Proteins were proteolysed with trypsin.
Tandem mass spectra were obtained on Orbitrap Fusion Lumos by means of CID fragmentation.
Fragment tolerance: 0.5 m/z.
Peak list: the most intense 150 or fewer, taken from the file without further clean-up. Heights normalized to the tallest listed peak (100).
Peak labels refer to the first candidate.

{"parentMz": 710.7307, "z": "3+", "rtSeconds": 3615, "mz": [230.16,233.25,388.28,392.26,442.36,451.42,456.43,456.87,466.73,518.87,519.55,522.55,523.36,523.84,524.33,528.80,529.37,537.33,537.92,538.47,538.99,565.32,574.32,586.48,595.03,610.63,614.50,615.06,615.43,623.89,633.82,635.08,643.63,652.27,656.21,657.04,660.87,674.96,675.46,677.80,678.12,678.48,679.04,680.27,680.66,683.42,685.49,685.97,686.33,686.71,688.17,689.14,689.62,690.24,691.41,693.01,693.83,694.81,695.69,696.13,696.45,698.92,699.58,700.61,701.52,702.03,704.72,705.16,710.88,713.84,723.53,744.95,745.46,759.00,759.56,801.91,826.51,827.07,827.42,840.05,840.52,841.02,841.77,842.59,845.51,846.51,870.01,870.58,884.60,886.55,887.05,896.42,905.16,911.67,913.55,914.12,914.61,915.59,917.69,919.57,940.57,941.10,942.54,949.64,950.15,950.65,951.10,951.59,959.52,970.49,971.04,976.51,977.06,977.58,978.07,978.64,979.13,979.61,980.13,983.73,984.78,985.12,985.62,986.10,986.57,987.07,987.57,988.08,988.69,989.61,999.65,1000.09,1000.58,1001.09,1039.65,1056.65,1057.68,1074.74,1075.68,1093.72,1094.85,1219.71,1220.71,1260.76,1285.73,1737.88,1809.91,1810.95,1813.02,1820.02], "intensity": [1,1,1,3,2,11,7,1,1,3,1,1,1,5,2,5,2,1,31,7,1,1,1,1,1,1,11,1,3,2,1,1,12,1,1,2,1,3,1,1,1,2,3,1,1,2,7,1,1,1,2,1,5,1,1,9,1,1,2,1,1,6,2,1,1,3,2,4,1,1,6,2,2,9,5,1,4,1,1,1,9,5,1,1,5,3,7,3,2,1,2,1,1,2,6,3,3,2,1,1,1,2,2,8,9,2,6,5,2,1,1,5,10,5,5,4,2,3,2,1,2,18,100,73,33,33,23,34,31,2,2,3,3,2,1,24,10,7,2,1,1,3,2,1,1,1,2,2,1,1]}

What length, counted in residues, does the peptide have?
It has 10 residues.

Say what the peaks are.
y1 +K[TMTpro] = 451.42, y2 +Y = 614.50, y3 +A = 685.49, y4 +C[Carbamidomethyl] = 845.51, y6 +PN = 1056.65, y7 +Y = 1219.71, y8(2+) +K[TMTpro] = 826.51, y9(2+) +S = 870.01, b1 +[TMTpro]-S = 392.26, b3(2+) +SK[TMTpro] = 456.43, b4 +Y = 1074.74, b4(2+) = 537.92, b6(2+) +PN = 643.63, b7(2+) +C[Carbamidomethyl] = 723.53, b8(2+) +A = 759.00, b9(2+) +Y = 840.52, y5-NH3 = 942.54, y4 M+1 = 846.51, b4 M+1 = 1075.68, y7 M+1 = 1220.71

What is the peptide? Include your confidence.
[TMTpro]-SSK[TMTpro]YPNC[Carbamidomethyl]AYK[TMTpro] [very high, 99%]

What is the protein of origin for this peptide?
Ribonuclease pancreatic (RNASE1, P61823, Bos taurus), residues 115 to 124.

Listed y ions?
y1, y2, y3, y4, y6, y7, y8 and y9.

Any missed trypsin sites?
Yes, 1: after K3.

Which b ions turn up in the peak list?
b1, b3, b4, b6, b7, b8 and b9.